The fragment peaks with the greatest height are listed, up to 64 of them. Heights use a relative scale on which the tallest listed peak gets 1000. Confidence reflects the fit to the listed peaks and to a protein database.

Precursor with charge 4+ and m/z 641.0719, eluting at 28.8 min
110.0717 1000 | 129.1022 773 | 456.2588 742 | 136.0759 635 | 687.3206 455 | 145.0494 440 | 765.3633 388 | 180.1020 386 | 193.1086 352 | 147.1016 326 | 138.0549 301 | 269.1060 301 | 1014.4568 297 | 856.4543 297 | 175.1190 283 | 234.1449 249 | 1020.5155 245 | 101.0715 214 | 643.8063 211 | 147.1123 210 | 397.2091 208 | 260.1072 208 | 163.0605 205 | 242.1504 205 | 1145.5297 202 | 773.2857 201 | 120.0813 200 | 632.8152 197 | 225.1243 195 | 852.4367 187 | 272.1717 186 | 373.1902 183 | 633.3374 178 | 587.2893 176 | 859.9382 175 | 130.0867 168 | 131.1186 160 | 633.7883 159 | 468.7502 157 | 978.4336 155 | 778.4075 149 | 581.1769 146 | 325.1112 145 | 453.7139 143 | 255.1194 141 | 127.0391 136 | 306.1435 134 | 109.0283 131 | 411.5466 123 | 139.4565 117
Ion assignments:
101.0715 Q immonium
136.0759 Y immonium
175.1190 y1+
180.1020 y3++
225.1243 b2-NH3+
242.1504 b2+
272.1717 y2+
456.2588 y4+
643.8063 y12++
687.3206 y13++
765.3633 y15++
852.4367 b7-NH3+
856.4543 y8+
1145.5297 b21++
Potential peptides:
  IQKEELQYGVSNSNDGTNKPSPR | 90%
Molecular formula: C107H173N33O40
Explained intensity: 35%
Bonds covered: 9 of 22
Protein match: Uncharacterized protein (CHLRE_11g468850v5, A0A2K3D882)
Protein positions: 14-36
Order taken from the database: I1-Q2, K3-Y8, G9-V10, N12-D15, G16-K19

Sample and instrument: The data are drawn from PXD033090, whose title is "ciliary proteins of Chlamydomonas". organism=Chlamydomonas reinhardtii. Sample conditions: strain: 21gr (CC-1690, mt+); genotype: wild type; material: cilia. Proteins were proteolysed with trypsin. Instrument: Q Exactive HF; fragmentation: HCD.